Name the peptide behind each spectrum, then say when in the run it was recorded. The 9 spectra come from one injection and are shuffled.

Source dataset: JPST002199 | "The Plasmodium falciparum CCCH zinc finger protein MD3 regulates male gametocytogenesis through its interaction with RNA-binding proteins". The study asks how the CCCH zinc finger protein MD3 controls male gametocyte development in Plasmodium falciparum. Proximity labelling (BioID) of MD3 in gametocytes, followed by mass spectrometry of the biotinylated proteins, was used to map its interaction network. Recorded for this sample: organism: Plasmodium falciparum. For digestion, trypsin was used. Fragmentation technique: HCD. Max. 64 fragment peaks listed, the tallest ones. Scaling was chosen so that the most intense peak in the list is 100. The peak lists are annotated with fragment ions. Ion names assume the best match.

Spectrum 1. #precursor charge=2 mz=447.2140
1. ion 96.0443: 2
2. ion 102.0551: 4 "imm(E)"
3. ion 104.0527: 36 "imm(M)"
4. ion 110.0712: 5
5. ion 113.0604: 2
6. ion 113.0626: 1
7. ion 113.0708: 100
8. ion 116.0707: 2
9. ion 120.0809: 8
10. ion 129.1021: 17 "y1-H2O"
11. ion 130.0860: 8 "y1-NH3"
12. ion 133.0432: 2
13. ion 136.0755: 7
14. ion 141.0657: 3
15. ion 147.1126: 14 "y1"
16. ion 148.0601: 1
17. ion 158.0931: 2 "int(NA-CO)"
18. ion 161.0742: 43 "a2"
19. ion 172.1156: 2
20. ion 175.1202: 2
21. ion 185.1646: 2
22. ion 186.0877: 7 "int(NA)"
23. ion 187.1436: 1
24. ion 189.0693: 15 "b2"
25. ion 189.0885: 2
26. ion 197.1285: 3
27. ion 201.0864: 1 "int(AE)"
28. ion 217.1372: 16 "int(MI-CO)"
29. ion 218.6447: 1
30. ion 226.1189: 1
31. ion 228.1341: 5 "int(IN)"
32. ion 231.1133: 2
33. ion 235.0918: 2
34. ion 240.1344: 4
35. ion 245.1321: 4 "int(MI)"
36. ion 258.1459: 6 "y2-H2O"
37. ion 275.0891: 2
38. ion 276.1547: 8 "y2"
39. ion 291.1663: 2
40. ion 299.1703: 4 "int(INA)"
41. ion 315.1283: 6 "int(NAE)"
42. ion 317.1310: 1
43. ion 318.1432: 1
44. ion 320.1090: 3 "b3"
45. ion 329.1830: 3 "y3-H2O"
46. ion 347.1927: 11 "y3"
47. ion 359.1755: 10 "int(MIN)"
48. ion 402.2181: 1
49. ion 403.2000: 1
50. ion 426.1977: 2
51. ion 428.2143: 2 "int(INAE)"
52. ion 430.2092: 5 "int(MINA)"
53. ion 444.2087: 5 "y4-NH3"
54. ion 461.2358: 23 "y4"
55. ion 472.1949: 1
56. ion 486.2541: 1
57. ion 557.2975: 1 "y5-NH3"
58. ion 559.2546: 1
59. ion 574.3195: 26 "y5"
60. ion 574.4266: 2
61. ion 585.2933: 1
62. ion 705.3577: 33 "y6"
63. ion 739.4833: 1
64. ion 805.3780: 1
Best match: GMMINAEK
Reliability: very high
Recorded at 20.9 min

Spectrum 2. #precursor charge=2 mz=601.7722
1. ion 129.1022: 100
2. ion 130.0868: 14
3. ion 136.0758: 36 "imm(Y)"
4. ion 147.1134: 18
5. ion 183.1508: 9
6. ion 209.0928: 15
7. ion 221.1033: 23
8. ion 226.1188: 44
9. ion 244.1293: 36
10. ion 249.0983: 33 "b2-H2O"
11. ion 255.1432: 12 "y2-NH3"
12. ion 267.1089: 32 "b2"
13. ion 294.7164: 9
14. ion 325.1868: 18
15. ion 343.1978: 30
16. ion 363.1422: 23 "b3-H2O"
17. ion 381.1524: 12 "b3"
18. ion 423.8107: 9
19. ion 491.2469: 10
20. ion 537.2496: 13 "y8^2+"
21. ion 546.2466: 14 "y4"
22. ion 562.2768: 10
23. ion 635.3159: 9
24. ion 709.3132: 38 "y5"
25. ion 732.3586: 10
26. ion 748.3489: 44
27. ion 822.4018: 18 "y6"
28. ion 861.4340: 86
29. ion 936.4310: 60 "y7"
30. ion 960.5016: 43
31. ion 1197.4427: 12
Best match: EHNIYNC[Carbamidomethyl]PR
Reliability: very high
Recorded at 15.4 min

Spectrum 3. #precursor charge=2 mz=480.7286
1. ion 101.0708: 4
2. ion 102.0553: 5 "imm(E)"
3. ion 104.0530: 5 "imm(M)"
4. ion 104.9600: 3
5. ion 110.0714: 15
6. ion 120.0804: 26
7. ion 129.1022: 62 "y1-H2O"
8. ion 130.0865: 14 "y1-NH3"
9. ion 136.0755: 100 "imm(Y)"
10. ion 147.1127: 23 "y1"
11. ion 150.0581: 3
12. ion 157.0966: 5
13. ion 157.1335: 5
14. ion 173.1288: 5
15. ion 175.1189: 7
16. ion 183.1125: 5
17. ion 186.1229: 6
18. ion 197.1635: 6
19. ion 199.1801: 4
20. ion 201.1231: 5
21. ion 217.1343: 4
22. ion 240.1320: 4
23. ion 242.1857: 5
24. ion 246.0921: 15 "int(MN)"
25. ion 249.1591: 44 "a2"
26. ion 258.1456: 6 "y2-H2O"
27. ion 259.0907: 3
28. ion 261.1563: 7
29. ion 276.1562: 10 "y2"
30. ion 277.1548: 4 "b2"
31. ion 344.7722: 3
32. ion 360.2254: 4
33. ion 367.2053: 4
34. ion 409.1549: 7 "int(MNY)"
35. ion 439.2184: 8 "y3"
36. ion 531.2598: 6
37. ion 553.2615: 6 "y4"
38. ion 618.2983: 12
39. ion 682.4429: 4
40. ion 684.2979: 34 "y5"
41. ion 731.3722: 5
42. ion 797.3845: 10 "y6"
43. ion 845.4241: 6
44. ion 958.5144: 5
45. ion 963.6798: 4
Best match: YIMNYEK
Reliability: very high
Recorded at 22.1 min

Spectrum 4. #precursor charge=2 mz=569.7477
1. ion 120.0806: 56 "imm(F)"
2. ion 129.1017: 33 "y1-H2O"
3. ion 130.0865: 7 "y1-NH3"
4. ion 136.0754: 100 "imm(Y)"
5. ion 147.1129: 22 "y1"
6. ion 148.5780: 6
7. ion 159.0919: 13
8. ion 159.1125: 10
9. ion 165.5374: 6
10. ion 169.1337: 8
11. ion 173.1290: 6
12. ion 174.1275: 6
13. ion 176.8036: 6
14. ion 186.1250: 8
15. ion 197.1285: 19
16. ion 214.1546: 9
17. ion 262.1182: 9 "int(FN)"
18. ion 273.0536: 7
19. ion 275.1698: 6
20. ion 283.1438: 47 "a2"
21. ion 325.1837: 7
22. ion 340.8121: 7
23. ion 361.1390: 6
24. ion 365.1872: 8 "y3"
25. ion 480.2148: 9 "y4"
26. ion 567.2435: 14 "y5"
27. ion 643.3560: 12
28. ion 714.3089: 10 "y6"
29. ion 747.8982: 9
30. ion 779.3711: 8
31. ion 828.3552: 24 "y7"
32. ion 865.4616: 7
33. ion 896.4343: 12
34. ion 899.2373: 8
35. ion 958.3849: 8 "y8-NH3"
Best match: YFNFSDMSK
Reliability: very high
Recorded at 31.3 min

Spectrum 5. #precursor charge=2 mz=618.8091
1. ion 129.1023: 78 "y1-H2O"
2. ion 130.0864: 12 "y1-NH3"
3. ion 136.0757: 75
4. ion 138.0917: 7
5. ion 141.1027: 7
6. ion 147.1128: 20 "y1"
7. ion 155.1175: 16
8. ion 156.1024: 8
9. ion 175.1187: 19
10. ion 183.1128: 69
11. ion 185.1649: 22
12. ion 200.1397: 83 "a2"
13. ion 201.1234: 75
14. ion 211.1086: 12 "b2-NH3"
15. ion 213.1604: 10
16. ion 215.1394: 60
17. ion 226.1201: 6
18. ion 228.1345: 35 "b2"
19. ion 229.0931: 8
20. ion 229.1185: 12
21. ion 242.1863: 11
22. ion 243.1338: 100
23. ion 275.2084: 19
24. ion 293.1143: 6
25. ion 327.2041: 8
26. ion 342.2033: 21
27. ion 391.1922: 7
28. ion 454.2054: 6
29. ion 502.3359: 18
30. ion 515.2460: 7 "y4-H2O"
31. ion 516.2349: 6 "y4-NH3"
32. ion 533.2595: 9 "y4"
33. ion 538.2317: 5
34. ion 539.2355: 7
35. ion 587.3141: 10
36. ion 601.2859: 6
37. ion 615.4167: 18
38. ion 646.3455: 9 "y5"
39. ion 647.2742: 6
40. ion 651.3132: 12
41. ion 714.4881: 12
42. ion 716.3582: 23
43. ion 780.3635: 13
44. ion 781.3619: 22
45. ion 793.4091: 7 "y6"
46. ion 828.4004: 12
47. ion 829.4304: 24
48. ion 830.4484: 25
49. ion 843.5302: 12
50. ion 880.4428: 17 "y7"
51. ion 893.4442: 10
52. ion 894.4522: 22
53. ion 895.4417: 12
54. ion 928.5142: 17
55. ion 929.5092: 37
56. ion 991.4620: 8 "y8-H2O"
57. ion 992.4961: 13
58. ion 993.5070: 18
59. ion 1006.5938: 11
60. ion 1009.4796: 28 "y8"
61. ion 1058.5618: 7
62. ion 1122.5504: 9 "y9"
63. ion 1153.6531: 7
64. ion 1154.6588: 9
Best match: NIESFIQEEK
Reliability: very high
Probable co-eluting peptide: EVNNNKFYEVLNLKK, charge 3, m/z 618.00; its peaks: 229.1185 [b2]; 275.2084 [y2]; 502.3359 [y4]; 615.4167 [y5]; 714.4881 [y6]; 843.5302 [y7]; 1006.5938 [y8]
Recorded at 30.4 min

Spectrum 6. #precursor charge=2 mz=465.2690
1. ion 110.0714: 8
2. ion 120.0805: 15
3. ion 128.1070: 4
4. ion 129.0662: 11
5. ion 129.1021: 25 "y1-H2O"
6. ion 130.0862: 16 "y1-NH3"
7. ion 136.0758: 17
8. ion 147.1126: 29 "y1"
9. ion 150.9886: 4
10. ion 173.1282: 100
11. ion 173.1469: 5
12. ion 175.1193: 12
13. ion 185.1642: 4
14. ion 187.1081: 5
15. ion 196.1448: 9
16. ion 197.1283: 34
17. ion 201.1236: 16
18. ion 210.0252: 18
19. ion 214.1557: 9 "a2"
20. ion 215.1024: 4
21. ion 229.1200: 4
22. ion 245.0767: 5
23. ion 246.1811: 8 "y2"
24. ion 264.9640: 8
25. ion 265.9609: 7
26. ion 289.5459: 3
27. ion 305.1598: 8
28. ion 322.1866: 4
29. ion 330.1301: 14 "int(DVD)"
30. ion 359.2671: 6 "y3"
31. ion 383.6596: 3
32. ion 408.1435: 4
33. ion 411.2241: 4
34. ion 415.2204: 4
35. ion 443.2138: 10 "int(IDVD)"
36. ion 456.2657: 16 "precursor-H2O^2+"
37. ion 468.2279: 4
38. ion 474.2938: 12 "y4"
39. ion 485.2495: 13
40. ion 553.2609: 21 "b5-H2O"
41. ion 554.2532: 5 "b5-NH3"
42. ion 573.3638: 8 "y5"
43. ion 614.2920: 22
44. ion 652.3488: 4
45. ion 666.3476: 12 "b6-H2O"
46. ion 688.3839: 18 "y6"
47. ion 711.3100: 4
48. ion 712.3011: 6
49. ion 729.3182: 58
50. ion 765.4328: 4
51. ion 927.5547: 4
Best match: QIDVDLVK
Reliability: very high
Recorded at 29.0 min

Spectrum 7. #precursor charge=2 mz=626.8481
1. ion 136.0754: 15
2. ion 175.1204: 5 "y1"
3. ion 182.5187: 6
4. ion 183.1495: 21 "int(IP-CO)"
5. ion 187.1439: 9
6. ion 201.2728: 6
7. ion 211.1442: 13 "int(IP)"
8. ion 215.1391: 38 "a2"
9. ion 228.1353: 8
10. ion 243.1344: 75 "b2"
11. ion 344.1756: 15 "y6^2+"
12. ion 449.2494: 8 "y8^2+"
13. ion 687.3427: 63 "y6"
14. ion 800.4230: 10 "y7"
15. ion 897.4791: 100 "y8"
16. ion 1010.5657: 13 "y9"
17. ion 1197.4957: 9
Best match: IEIPLPNETAR
Reliability: very high
Recorded at 33.5 min

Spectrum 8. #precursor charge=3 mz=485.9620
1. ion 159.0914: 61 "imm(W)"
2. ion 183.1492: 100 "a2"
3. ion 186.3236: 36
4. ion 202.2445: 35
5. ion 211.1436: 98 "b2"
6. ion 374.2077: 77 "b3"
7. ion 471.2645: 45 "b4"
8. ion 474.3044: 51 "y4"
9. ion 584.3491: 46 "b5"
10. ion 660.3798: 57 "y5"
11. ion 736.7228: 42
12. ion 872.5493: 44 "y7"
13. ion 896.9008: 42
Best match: PLYPIVLWAQKK
Reliability: very high
Recorded at 39.3 min

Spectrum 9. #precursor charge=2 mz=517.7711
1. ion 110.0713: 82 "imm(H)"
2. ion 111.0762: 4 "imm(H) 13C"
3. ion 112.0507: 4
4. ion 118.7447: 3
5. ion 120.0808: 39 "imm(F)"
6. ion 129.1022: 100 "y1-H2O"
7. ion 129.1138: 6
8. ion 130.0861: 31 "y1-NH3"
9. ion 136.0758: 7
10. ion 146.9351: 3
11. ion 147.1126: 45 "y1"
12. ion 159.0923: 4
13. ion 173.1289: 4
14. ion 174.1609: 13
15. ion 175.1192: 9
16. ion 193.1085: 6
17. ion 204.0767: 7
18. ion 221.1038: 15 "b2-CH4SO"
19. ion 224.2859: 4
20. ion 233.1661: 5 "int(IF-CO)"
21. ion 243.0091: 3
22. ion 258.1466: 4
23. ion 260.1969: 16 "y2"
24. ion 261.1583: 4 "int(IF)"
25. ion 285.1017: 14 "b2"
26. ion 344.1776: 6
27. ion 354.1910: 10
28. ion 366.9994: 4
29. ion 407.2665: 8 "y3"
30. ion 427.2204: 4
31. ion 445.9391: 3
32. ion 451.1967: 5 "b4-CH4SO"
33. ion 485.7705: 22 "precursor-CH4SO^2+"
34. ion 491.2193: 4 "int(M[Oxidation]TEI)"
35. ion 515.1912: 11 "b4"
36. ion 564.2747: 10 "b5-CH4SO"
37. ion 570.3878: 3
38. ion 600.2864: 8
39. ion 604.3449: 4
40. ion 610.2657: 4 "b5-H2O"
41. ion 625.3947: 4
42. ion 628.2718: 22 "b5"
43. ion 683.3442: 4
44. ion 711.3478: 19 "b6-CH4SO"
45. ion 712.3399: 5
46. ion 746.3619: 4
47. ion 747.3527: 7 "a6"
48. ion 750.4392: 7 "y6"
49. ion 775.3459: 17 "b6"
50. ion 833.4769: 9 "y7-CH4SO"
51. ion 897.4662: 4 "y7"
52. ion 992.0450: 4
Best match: HM[Oxidation]TEIFIK
Reliability: very high
Recorded at 23.5 min